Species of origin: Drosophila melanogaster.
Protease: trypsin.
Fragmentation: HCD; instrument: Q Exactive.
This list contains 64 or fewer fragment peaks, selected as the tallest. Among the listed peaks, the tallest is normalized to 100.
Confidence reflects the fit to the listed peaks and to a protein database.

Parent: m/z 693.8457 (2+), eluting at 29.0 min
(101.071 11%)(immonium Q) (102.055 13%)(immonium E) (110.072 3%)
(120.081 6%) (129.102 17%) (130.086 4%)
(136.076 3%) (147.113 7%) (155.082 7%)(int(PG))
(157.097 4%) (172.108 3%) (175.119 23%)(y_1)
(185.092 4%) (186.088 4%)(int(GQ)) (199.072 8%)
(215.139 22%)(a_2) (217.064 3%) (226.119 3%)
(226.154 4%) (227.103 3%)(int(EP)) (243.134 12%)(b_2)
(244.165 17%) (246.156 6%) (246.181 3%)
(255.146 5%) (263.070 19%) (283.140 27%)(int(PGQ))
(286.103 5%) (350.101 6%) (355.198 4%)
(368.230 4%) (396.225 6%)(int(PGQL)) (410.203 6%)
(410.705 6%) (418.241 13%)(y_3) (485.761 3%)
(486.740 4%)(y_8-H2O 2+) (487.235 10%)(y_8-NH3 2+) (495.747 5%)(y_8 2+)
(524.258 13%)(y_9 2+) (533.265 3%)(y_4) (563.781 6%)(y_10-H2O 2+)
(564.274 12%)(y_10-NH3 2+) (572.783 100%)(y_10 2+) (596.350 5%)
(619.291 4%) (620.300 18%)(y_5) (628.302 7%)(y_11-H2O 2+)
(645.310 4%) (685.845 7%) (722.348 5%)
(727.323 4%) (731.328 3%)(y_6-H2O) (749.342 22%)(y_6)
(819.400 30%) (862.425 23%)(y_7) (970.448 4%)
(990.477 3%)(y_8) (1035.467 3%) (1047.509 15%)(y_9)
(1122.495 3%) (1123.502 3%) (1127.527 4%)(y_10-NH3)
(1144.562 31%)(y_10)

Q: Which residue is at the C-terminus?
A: R (arginine).

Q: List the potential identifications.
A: IEPGQLESDKDR
Posterior probability: 99%

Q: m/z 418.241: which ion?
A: The identity of the m/z 418.241 peak is y_3: the last 3 residues (KDR), charge 1+.

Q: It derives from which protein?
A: Protein kibra (kibra, Q9VFG8), residues 365 to 376.